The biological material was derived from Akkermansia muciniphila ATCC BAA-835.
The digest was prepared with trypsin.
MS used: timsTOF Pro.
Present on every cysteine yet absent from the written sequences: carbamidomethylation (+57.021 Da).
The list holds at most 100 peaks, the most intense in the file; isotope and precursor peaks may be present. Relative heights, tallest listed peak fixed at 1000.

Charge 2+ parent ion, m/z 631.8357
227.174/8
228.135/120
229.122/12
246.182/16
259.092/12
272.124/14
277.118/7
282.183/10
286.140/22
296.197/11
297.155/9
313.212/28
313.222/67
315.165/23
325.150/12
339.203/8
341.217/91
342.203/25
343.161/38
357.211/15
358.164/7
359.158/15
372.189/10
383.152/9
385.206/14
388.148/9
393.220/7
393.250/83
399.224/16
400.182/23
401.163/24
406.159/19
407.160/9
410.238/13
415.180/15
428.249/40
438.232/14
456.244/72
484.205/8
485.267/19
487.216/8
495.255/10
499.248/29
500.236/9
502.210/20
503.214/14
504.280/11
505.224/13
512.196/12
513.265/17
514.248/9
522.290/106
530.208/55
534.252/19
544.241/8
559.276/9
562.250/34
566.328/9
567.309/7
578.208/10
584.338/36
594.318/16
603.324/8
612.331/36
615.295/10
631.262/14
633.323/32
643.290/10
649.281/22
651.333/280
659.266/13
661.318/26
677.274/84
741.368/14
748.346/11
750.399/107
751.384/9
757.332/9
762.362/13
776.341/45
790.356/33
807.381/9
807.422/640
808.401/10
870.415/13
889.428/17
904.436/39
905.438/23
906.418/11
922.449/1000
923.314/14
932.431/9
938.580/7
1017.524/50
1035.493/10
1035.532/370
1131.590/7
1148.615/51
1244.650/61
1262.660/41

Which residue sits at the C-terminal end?
K (lysine).

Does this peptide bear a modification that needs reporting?
No modifications to list.

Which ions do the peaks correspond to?
246.18,y2
393.25,y3
522.29,y4
651.33,y5
750.40,y6
807.42,y7
922.45,y8
1035.53,y9
1148.62,y10
603.32,y11++
228.14,b3
341.22,b4
456.24,b5
513.27,b6
612.33,b7
870.42,b9
504.28,y4-H2O
904.44,y8-H2O
1017.52,y9-H2O
1131.59,y10-NH3
438.23,b5-H2O
495.26,b6-H2O
594.32,b7-H2O
313.22,a4
428.25,a5
485.27,a6
584.34,a7
1262.66,precursor
227.17,internal LL
259.09,internal EE
272.12,internal DGV
277.12,internal EF
286.14,internal LDG
342.20,internal LLD
385.21,internal LDGV
388.15,internal EEF-H2O
399.22,internal GLLD
401.16,internal DGVE
406.16,internal EEF
415.18,internal GVEE
505.22,internal VEEF
407.16,internal EEF M+1
905.44,y8-H2O M+1

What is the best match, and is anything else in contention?
GGLLDGVEEFVK (99%)

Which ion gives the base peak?
Peak m/z 922.449 -> y8: the last 8 residues (DGVEEFVK), charge 1+.

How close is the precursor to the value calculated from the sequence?
The calculated m/z equals 631.8350; accordingly, the error equals +1.1 ppm.

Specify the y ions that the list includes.
y2, y3, y4, y5, y6, y7, y8, y9, y10 and y11.

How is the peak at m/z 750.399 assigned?
Identity of m/z 750.399: y6 - the last 6 residues (VEEFVK), charge 1+.